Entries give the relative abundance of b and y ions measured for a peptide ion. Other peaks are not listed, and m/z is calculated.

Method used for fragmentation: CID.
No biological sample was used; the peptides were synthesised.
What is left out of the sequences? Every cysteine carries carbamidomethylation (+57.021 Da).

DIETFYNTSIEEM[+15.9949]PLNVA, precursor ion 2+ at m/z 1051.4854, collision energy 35
303.166 1 y3
358.161 4 b3
416.250 2 y4
459.209 8 b4
513.303 44 y5
606.277 12 b5
660.339 24 y6
769.340 31 b6
789.381 16 y7
883.383 19 b7
918.424 100 y8
984.431 55 b8
1031.508 29 y9
1071.463 11 b9
1118.540 52 y10
1184.547 47 b10
1219.588 18 y11
1313.590 21 b11
1333.630 45 y12
1442.632 30 b12
1496.694 31 y13
1589.668 47 b13
1643.762 8 y14
1686.720 1 b14
1744.810 6 y15
1799.804 13 b15
1913.847 3 b16

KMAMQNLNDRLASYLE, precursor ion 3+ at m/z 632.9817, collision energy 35
260.143 1 b2
261.145 4 y2
331.180 1 b3
409.207 1 b7 2+
424.208 2 y3
426.235 1 y7 2+
462.220 1 b4
466.228 1 b8 2+
483.748 1 y8 2+
511.240 3 y4
523.742 1 b9 2+
540.770 6 y9 2+
582.277 1 y5
590.279 1 b5
597.312 1 y10 2+
601.792 1 b10 2+
654.333 1 y11 2+
658.334 2 b11 2+
693.853 14 b12 2+
704.322 1 b6
718.362 1 y12 2+
737.369 5 b13 2+
783.883 1 y13 2+
817.406 1 b7
818.900 54 b14 2+
819.401 54 y14 2+
851.462 1 y7
875.442 100 b15 2+
931.449 1 b8
966.489 1 y8
1046.476 1 b9
1080.532 1 y9
1193.616 1 y10

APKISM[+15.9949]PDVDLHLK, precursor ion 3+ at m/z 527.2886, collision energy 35
147.113 1 y1
169.097 5 b2
199.132 2 y3 2+
249.158 3 b5 2+
255.674 17 y4 2+
260.197 9 y2
297.192 7 b3
313.187 14 y5 2+
322.675 16 b6 2+
362.721 35 y6 2+
371.202 5 b7 2+
397.256 15 y3
410.276 11 b4
420.235 7 y7 2+
428.715 100 b8 2+
468.761 90 y8 2+
478.250 40 b9 2+
497.308 32 b5
510.340 46 y4
535.763 2 b10 2+
542.279 11 y9 2+
585.795 5 y10 2+
592.305 4 b11 2+
625.367 76 y5
642.337 21 y11 2+
644.344 71 b6
660.834 36 b12 2+
706.384 52 y12 2+
717.376 40 b13 2+
724.435 75 y6
741.396 5 b7
754.911 8 y13 2+
839.462 10 y7
856.423 17 b8
936.515 49 y8
955.492 1 b9
1070.519 1 b10
1083.550 1 y9
1170.582 1 y10

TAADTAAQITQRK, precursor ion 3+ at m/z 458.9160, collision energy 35
147.113 1 y1
152.111 1 y2 2+
173.092 7 b2
216.140 1 y3 2+
244.129 1 b3
266.664 1 y4 2+
303.214 1 y2
323.206 1 y5 2+
359.156 1 b4
387.235 1 y6 2+
422.754 1 y7 2+
431.272 1 y3
458.272 1 y8 2+
460.204 1 b5
531.241 1 b6
532.320 1 y4
602.278 100 b7
614.818 1 b12 2+
637.347 5 y12 2+
645.404 1 y5
730.337 1 b8
773.463 1 y6
843.421 1 b9
844.500 1 y7
915.537 1 y8
1016.585 1 y9
1072.527 1 b11

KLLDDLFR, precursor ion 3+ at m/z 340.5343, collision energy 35
161.597 3 y2 2+
175.119 12 y1
178.139 1 b3 2+
218.139 11 y3 2+
235.652 2 b4 2+
242.186 2 b2
275.653 5 y4 2+
293.166 10 b5 2+
322.187 100 y2
333.166 4 y5 2+
349.708 71 b6 2+
355.270 4 b3
389.708 1 y6 2+
423.242 4 b7 2+
435.271 11 y3
446.250 2 y7 2+
470.297 5 b4
550.298 2 y4
585.324 54 b5
665.325 1 y5
698.408 2 b6

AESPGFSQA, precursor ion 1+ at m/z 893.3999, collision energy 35
288.119 1 b3
305.146 1 y3
385.172 1 b4
442.193 1 b5
452.214 1 y4
509.235 1 y5
589.262 12 b6
606.288 100 y6
676.294 9 b7
693.320 44 y7
804.352 22 b8
822.363 1 y8

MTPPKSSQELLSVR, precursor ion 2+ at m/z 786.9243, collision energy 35
233.095 1 b2
274.187 1 y2
330.148 1 b3
361.219 1 y3
365.184 1 b7 2+
427.201 1 b4
429.213 1 b8 2+
466.264 1 y8 2+
474.303 1 y4
550.276 1 b10 2+
555.296 1 b5
573.828 2 y10 2+
587.388 1 y5
642.328 1 b6
650.334 1 b12 2+
670.880 100 y12 2+
699.869 1 b13 2+
716.430 1 y6
721.404 2 y13 2+
729.360 1 b7
844.489 1 y7
857.419 1 b8
931.521 2 y8
986.461 1 b9
1018.553 5 y9
1099.545 1 b10
1146.648 1 y10
1212.629 1 b11
1243.700 4 y11
1299.661 1 b12
1340.753 2 y12
1398.730 1 b13
1441.801 1 y13

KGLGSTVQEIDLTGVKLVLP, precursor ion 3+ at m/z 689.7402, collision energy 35
229.155 4 y2
285.205 1 y5 2+
299.208 1 b3
322.192 1 b7 2+
328.223 1 y3
356.229 1 b4
363.250 1 y7 2+
386.222 1 b8 2+
441.307 1 y4
443.261 1 b5
450.743 1 b9 2+
470.315 1 y9 2+
507.285 1 b10 2+
544.309 1 b6
564.798 1 b11 2+
569.402 3 y5
584.371 1 y11 2+
621.340 3 b12 2+
643.377 1 b7
648.892 1 y12 2+
668.471 3 y6
671.864 9 b13 2+
700.375 1 b14 2+
725.492 3 y7
749.909 2 b15 2+
762.456 1 y14 2+
771.436 1 b8
812.980 1 y15 2+
813.957 3 b16 2+
826.540 2 y8
856.496 1 y16 2+
870.499 11 b17 2+
900.479 1 b9
920.033 100 b18 2+
939.624 1 y9
941.548 1 y18 2+
970.059 1 y19 2+
976.575 94 b19 2+
1013.563 1 b10
1054.651 1 y10
1128.589 1 b11
1167.735 1 y11
1241.674 1 b12
1342.721 1 b13
1399.743 1 b14
1498.811 1 b15

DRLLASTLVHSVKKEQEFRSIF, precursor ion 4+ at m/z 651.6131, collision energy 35
193.113 1 b3 2+
272.135 1 b2
279.170 1 y2
285.174 1 b5 2+
328.690 1 b6 2+
335.190 1 y5 2+
366.202 1 y3
369.549 1 b10 3+
379.214 1 b7 2+
385.219 1 b3
395.208 1 y9 3+
398.559 1 b11 3+
399.711 1 y6 2+
431.582 1 b12 3+
435.756 2 b8 2+
463.740 1 y7 2+
474.281 1 b13 3+
485.290 2 b9 2+
498.303 3 b4
516.979 6 b14 3+
522.303 5 y4
528.261 7 y8 2+
545.626 20 y13 3+
553.819 12 b10 2+
569.341 9 b5
578.649 17 y14 3+
597.336 43 b11 2+
616.344 8 y15 3+
645.693 1 b17 3+
646.870 1 b12 2+
656.356 4 y10 2+
656.373 4 b6
669.372 14 y5
679.037 4 y17 3+
694.716 2 b18 3+
702.716 4 y18 3+
705.891 16 y11 2+
710.917 2 b13 2+
740.411 15 y19 3+
749.407 72 y12 2+
757.420 21 b7
774.965 4 b14 2+
775.761 11 b20 3+
798.414 15 y6
813.455 16 b21 3+
817.936 100 y13 2+
839.486 3 b15 2+
867.470 27 y14 2+
870.504 34 b8
903.515 1 b16 2+
924.012 2 y15 2+
926.473 9 y7
969.573 41 b9
974.536 1 y16 2+
1018.052 2 y17 2+
1041.571 1 b18 2+
1053.571 2 y18 2+
1055.516 9 y8
1106.632 1 b10
1119.621 1 b19 2+
1166.655 1 y20 2+
1183.611 4 y9
1193.664 1 b11
1219.679 1 b21 2+
1244.705 1 y21 2+
1292.732 1 b12
1311.706 1 y10
1410.774 1 y11
1420.827 1 b13
1497.806 1 y12